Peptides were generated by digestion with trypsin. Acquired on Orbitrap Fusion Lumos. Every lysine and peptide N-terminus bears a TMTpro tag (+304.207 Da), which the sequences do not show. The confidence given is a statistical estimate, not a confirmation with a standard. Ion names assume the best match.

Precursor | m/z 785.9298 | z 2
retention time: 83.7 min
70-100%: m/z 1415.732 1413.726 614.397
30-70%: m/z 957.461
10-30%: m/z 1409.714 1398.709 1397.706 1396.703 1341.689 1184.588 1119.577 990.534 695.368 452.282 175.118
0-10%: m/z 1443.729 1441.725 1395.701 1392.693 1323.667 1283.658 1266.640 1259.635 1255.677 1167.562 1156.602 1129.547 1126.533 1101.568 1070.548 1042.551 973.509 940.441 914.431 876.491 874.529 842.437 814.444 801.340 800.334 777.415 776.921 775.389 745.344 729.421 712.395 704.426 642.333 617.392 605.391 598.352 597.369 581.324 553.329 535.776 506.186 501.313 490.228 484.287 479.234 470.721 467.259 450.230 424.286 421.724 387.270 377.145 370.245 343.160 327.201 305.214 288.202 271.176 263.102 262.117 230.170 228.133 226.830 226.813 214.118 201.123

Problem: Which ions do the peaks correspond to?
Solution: 614.397: y5; 957.461: b5; 175.118: y1; 990.534: y8; 452.282: b1; 1184.588: b7; 1119.577: y9; 695.368: b3; 581.324: b2; 777.415: prec-NH3++; 1070.548: b6; 1266.640: b8-NH3; 305.214: tag ion; 729.421: y6; 424.286: a1; 501.313: y4; 842.437: b4; 288.202: y2; 484.287: y4-NH3; 387.270: y3; 973.509: y8-NH3; 1283.658: b8; 271.176: y2-NH3; 876.491: y7; 327.201: internal INV; 776.921: prec-H2O++; 712.395: y6-NH3; 1101.568: y9-H2O; 228.133: internal IN; 597.369: y5-NH3; 553.329: a2; 506.186: internal ENFD; 940.441: b5-NH3; 814.444: a4; 343.160: internal DIN; 1167.562: b7-NH3; 377.145: internal NFD; 490.228: internal NFDI; 370.245: y3-NH3; 262.117: internal NF; 214.118: internal NV; 1042.551: a6; 263.102: internal FD

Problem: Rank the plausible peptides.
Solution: FENFDINVLR
Conf.: 99%